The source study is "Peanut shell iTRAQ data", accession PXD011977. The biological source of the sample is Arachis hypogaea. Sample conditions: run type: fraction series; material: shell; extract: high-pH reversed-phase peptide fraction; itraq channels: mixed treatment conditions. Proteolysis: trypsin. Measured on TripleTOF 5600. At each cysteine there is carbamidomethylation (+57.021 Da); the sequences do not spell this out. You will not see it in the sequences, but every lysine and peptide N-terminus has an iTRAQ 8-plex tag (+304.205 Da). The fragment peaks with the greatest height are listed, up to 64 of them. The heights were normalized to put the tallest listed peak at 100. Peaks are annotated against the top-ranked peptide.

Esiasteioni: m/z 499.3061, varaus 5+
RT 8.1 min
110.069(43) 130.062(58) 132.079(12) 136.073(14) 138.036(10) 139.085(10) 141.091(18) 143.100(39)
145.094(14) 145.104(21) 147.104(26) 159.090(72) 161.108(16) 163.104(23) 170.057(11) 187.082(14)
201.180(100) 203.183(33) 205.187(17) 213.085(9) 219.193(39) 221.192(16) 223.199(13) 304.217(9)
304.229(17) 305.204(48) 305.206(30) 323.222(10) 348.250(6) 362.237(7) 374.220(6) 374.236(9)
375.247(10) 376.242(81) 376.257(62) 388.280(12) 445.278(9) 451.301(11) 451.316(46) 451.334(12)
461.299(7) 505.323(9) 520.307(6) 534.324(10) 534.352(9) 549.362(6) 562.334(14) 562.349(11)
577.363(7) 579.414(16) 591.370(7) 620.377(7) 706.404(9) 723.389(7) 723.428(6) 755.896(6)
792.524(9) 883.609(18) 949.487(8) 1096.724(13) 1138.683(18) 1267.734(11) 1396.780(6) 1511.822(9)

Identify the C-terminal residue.
K, lysine.

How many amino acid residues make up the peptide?
Length: 11 residues.

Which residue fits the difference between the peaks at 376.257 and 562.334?
Gap 186.077: tryptophan (W), residue mass 186.079.

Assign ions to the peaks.
y1+	451.316
y2+	883.609
y4+	1096.724
b1+	376.257
b2+	562.334
b5+	1138.683
b6+	1267.734
b7+	1396.780
b8++	755.896
a1+	348.250
a2+	534.324
internal-SGK	577.363
internal-SGKE	706.404
immonium W	159.090

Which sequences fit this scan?
  AWSGKEENVKK (confidence 99%)

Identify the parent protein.
Fructose-bisphosphate aldolase (Ahy_A07g032979, T2B9M0), residues 307 to 317 (other genes whose proteins hold it: 1).

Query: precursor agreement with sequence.
Taking 499.3039 as the calculated m/z, the error equals +4.3 ppm.